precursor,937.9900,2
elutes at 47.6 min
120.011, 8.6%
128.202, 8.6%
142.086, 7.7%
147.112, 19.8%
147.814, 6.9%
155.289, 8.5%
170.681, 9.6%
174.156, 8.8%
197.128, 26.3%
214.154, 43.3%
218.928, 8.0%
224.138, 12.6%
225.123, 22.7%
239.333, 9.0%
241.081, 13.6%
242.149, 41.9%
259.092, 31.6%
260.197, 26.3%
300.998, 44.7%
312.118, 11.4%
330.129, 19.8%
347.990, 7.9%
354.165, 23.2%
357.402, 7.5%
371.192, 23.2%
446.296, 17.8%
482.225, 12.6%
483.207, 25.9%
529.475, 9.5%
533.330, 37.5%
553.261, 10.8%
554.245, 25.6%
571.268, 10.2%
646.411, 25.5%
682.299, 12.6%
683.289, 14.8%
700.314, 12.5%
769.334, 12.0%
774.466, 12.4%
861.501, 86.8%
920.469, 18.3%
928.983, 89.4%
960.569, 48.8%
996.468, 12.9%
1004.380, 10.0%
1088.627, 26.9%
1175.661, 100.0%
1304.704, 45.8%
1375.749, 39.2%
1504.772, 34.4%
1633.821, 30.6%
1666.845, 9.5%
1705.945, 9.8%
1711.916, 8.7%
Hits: {"QLEEAESQVSQLSK[Carboxymethyl]LK": 0.75, "another sequence or form": 0.25}
Neutral mass: 1873.965 Da
Fragment ions:
  1175.66 y10
  928.98 prec-H2O 2+
  861.50 y7
  960.57 y8
  1304.70 y11
  214.15 a2
  242.15 b2
  1375.75 y12
  533.33 y4
  1504.77 y13
  259.09 int EE
  1633.82 y14
  1088.63 y9
  260.20 y2
  483.21 b4-NH3
  554.25 b5-NH3
  646.41 y5
  354.17 b3-NH3
  371.19 b3
  225.12 b2-NH3
  330.13 int EEA
  147.11 y1
  446.30 y3
  683.29 b6-NH3
  241.08 int EE-H2O
  996.47 b9-H2O
  224.14 b2-H2O
  482.23 b4-H2O
  682.30 b6-H2O
  700.31 b6
  774.47 y6
  769.33 b7-H2O
  312.12 int EEA-H2O
  553.26 b5-H2O
  571.27 b5

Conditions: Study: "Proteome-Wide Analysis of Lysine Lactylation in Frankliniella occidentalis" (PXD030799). Sample origin: Frankliniella sp. BIOUG14947-G11. Experimental condition: material: whole insect; extract: anti-lactyllysine immunoaffinity enrichment. Proteins were digested with trypsin. Run on Q Exactive HF, fragmented with HCD.